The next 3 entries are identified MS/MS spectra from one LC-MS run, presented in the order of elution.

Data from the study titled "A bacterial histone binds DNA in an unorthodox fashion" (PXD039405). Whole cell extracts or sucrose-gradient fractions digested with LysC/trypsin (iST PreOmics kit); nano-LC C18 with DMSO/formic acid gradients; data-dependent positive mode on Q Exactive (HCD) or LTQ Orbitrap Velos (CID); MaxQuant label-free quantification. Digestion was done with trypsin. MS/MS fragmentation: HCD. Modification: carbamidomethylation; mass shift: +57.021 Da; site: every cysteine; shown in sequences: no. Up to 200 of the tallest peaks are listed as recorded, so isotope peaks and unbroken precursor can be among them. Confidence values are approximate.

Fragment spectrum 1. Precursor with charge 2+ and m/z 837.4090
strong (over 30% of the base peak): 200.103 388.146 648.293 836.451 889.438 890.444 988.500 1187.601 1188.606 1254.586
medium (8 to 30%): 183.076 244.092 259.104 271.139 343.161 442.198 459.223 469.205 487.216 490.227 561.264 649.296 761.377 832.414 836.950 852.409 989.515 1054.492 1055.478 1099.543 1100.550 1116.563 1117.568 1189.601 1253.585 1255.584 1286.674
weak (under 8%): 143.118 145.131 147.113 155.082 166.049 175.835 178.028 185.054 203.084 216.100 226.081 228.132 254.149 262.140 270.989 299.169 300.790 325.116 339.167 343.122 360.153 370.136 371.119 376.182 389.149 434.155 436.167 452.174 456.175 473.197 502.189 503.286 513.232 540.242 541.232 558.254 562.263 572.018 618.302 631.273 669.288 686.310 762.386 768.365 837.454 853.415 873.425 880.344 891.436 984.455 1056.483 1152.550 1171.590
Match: GSNEVAQVGAISANNDK
Assignment confidence: 99%
Calculated monoisotopic mass: 1672.8016 Da; Precursor error: +1.1 ppm; Taxon: Bdellovibrio bacteriovorus
Fragment ions: 147.113: y1, 262.140: y2, 376.182: y3, 490.227: y4, 561.264: y5, 648.293: y6, 761.377: y7, 832.414: y8, 889.438: y9, 988.500: y10, 1116.563: y11, 1187.601: y12, 1286.674: y13, 259.104: b3, 388.146: b4, 487.216: b5, 558.254: b6, 686.310: b7, 473.197: y4-NH3, 631.273: y6-NH3, 1099.543: y11-NH3, 370.136: b4-H2O, 371.119: b4-NH3, 469.205: b5-H2O, 540.242: b6-H2O, 541.232: b6-NH3, 669.288: b7-NH3, 360.153: a4, 459.223: a5, 200.103: int(AQ), 216.100: int(NE-CO), 226.081: int(NE-H2O), 228.132: int(QV), 244.092: int(NE), 299.169: int(VAQ), 343.161: int(NEV), 389.149: b4 isotope, 562.263: y5 isotope, 649.296: y6 isotope, 762.386: y7 isotope, 890.444: y9 isotope, 1100.550: y11-NH3 isotope, 1117.568: y11 isotope, 1188.606: y12 isotope, 1189.601: y12 2nd isotope

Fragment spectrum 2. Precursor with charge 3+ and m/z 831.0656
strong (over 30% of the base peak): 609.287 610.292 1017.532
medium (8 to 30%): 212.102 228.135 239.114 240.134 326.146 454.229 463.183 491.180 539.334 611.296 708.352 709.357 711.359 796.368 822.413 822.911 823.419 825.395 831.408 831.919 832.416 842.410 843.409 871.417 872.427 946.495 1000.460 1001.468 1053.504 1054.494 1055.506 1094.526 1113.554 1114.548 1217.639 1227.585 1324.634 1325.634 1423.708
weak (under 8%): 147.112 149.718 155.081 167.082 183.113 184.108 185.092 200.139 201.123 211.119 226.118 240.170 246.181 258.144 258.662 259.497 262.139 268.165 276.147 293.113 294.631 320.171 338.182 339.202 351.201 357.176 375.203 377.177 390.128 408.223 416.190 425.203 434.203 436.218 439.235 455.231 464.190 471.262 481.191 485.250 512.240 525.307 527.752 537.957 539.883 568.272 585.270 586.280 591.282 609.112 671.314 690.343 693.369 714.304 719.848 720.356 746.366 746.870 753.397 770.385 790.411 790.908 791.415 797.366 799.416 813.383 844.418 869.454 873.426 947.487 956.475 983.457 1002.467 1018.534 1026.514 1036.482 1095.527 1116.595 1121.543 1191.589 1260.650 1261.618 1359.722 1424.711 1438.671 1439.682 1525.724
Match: KEPGLADMPNPNNLEYVPSYDK
Assignment confidence: 99%
Calculated monoisotopic mass: 2490.1737 Da; Precursor error: +0.5 ppm; Taxon: Bdellovibrio bacteriovorus
Fragment ions: 147.112: y1, 262.139: y2, 425.203: y3, 512.240: y4, 609.287: y5, 708.352: y6, 871.417: y7, 436.218: y7++, 1000.460: y8, 1113.554: y9, 1227.585: y10, 671.314: y11++, 1438.671: y12, 719.848: y12++, 825.395: y14++, 258.144: b2, 525.307: b5, 711.359: b7, 842.410: b8, 1053.504: b10, 746.366: b14++, 591.282: y5-H2O, 690.343: y6-H2O, 240.134: b2-H2O, 1036.482: b10-NH3, 155.081: int(PG), 167.082: int(PS-H2O), 184.108: int(PN-CO), 185.092: int(PS), 200.139: int(NL-CO), 212.102: int(PN), 228.135: int(NL), 268.165: int(PGL), 293.113: int(EY), 326.146: int(NPN), 339.202: int(PGLA), 357.176: int(NLE), 454.229: int(PGLAD), 463.183: int(PSYD), 568.272: int(PNNLE), 585.270: int(PGLADM), 455.231: int(PGLAD) isotope, 464.190: int(PSYD) isotope, 610.292: y5 isotope, 611.296: y5 2nd isotope, 709.357: y6 isotope, 720.356: y12++ isotope, 746.870: b14++ isotope, 843.409: b8 isotope, 844.418: b8 2nd isotope, 872.427: y7 isotope, 873.426: y7 2nd isotope, 1001.468: y8 isotope, 1002.467: y8 2nd isotope, 1114.548: y9 isotope, 1439.682: y12 isotope

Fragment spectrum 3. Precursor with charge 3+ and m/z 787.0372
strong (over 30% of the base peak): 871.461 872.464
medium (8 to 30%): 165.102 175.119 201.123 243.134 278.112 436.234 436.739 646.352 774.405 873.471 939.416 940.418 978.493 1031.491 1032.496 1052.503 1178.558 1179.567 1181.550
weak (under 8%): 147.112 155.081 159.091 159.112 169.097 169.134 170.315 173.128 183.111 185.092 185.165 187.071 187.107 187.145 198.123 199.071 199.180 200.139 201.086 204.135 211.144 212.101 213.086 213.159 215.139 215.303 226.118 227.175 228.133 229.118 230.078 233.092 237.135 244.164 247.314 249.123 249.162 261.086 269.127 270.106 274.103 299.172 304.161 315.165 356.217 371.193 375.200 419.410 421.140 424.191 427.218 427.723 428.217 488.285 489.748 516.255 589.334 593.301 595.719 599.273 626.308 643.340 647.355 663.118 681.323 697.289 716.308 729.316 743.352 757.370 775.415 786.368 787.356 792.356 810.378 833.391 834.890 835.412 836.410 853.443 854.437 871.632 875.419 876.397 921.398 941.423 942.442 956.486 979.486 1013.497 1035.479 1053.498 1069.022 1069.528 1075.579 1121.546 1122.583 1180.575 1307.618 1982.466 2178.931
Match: LYM[Oxidation]SGELELEFCPQGTLAER
Assignment confidence: 99%
Calculated monoisotopic mass: 2358.0872 Da; Precursor error: +1.1 ppm
Fragment ions: 175.119: y1, 304.161: y2, 375.200: y3, 488.285: y4, 589.334: y5, 646.352: y6, 774.405: y7, 871.461: y8, 436.234: y8++, 1031.491: y9, 516.255: y9++, 1178.558: y10, 1307.618: y11, 424.191: b3, 697.289: b6, 810.378: b7, 939.416: b8, 1052.503: b9, 1181.550: b10, 315.165: y6-NH3++, 757.370: y7-NH3, 853.443: y8-H2O, 427.723: y8-NH3++, 1013.497: y9-H2O, 792.356: b7-H2O, 875.419: b8-CH4SO, 921.398: b8-H2O, 249.162: a2, 187.071: int(GE), 187.145: int(TL-CO), 198.123: int(PQ-CO), 201.086: int(AE), 215.139: int(TL), 226.118: int(PQ), 243.134: int(EL), 274.103: int(SGE), 356.217: int(LEL), 421.140: int(M[Oxidation]SGE), 436.739: y8++ isotope, 647.355: y6 isotope, 775.415: y7 isotope, 872.464: y8 isotope, 873.471: y8 2nd isotope, 940.418: b8 isotope, 941.423: b8 2nd isotope, 1032.496: y9 isotope, 1053.498: b9 isotope, 1179.567: y10 isotope, 1180.575: y10 2nd isotope